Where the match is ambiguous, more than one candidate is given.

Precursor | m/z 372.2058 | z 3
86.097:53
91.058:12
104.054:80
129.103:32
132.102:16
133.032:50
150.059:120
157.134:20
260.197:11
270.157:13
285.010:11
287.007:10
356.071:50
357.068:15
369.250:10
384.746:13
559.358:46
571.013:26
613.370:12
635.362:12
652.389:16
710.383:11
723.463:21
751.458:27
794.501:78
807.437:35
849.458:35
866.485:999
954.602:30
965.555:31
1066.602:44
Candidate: RPRELVDVM
Confidence in the match: near certain, 99%
Runners-up: none found
Mods: none
Theoretical neutral mass: 1113.5965 Da
Precursor mass error: -0.8 ppm
Backbone bonds with an ion: 5 of 8
Protein: Inositol 1,4,5-trisphosphate-gated calcium channel ITPR2 (ITPR2, Q14571)
Location: 2069-2077
Precursor neutral mass: 1113.596 Da
Order not fixed by the main ion series: R1-E4
Annotation:
immonium L/I	86.097
immonium M	104.054
y(1)	150.059
b(4)^2	270.157
b(5)-NH3	635.362
b(5)	652.389
int(PRELVD)	710.383
a(6)	723.463
b(6)	751.458
b(7)-NH3	849.458
b(7)	866.485
b(8)	965.555

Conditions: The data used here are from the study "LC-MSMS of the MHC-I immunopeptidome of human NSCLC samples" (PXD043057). The sample was obtained from Homo sapiens. Data were acquired on peptides that had not been treated with a protease. The instrument used was orbitrap.